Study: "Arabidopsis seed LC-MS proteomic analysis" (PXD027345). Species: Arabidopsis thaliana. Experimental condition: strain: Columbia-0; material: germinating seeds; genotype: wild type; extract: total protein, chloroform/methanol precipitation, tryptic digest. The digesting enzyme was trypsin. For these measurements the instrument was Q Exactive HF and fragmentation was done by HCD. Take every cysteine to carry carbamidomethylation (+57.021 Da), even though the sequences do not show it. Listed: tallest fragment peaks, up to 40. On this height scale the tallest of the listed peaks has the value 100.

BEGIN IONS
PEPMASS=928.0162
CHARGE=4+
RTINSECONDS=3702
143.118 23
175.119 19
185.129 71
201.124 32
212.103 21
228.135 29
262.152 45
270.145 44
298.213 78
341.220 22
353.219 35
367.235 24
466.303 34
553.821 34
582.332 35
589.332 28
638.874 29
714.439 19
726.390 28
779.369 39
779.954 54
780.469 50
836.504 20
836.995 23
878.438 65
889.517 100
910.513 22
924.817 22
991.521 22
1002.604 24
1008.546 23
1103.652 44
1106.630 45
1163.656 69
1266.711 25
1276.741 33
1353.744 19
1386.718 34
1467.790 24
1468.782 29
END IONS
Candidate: IALLSVAVGLPNVGGHFESWNTGILGPVALHGLSQGK - probable, 90%
Elemental formula: C170H270N46O47; Calculated monoisotopic mass: 3708.0152 Da; Precursor mass error: +5.5 ppm; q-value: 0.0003; Observed mass: 3708.036 Da
Fragment matches: y6 (589.332), y7 +H (726.390), y9 +AL (910.513), y11 +PV (1106.630), y11^2 (553.821), y12 +G (1163.656), y12^2 (582.332), y13 +L (1276.741), y13^2 (638.874), y27^2 (1386.718), y27^3 (924.817), b2 +IA (185.129), b3 +L (298.213), int. AVG (228.135), int. AVGL (341.220), int. VGLP (367.235)